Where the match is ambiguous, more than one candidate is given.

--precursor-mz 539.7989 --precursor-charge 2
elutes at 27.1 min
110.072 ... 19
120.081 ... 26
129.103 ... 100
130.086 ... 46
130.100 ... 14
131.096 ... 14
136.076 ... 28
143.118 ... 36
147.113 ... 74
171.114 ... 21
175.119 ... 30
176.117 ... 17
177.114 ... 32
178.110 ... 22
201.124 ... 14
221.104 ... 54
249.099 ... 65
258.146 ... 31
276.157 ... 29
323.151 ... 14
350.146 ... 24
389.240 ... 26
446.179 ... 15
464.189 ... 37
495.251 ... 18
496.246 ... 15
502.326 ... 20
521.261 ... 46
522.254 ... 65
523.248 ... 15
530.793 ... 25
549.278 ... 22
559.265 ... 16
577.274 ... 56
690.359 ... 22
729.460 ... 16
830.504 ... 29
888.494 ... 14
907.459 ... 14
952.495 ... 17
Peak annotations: 110.072 immonium H | 129.103 y1-H2O | 130.086 y1-NH3 | 147.113 y1 | 221.104 a2 | 249.099 b2 | 258.146 y2-H2O | 276.157 y2 | 350.146 b3 | 389.240 y3 | 446.179 b4-H2O | 464.189 b4 | 502.326 y4 | 530.793 prec-H2O++ | 549.278 a5 | 559.265 b5-H2O | 577.274 b5 | 690.359 b6 | 729.460 y6 | 830.504 y7
Candidate: (-17.03)-QHTNIILEK
ID confidence: 0.99
Calculated mass: 1077.5819 Da; Precursor error: +1.3 ppm; Explained intensity: 61%; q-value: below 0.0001; Protein: DNA-directed RNA polymerase subunit beta'' (rpoC2, P56764); Protein positions: 1333-1341; Taxon: Arabidopsis thaliana; Neutral mass: 1077.583 Da

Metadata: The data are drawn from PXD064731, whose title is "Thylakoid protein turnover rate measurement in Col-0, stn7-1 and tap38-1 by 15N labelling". The sample was obtained from Arabidopsis thaliana. Recorded for this sample: strain: Col-0; genotype: wild type; treatment: 15N metabolic labelling. The peptides result from digestion with trypsin. Instrument = Orbitrap Exploris 240; fragmentation = HCD.